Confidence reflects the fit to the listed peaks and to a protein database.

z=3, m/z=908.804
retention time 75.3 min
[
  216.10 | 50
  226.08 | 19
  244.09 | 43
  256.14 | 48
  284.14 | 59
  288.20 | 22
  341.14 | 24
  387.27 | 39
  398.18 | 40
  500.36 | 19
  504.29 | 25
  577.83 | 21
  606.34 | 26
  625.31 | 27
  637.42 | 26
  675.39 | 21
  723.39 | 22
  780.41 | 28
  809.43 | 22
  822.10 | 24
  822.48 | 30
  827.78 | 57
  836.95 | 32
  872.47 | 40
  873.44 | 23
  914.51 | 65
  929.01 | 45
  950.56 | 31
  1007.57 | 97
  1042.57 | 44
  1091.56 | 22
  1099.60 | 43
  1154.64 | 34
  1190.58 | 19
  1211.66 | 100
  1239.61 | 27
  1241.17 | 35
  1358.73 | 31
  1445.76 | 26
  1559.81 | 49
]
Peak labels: 288.20 y2 +LR, 387.27 y3 +V, 500.36 y4 +I, 637.42 y5 +H, 950.56 y9, 1007.57 y10 +G, 504.29 y10++, 1154.64 y11 +F, 577.83 y11++, 1211.66 y12 +G, 606.34 y12++, 1358.73 y13 +F, 1445.76 y14 +S, 723.39 y14++, 1559.81 y15 +N, 780.41 y15++, 836.95 y16++ +I, 872.47 y17++ +A, 929.01 y18++ +L, 1042.57 y21++ +GGI, 1099.60 y22++ +N, 1241.17 y24++ +PW, 827.78 y24+++, 244.09 b2 +NE, 341.14 b3 +P, 226.08 b2-H2O, 216.10 a2, 256.14 internal PW-CO, 284.14 internal PW, 398.18 internal PWN, 625.31 internal PWNGGI
Candidate peptides:
- NEPWNGGILAINSFGFGGANAHIVLR 0.99
Bonds covered: 18 of 25
From protein: Fatty acid synthase (PSYICH_LOCUS15116, A0A9P0DBQ1)
Residues: 396-421
Organism: Psylliodes chrysocephalus

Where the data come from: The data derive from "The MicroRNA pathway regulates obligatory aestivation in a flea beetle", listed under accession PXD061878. This one is from Psylliodes chrysocephalus. Sample conditions: material: whole body, adult females (pool of 4). Digestion was done with trypsin. For these measurements the instrument was Q Exactive and fragmentation was done by HCD.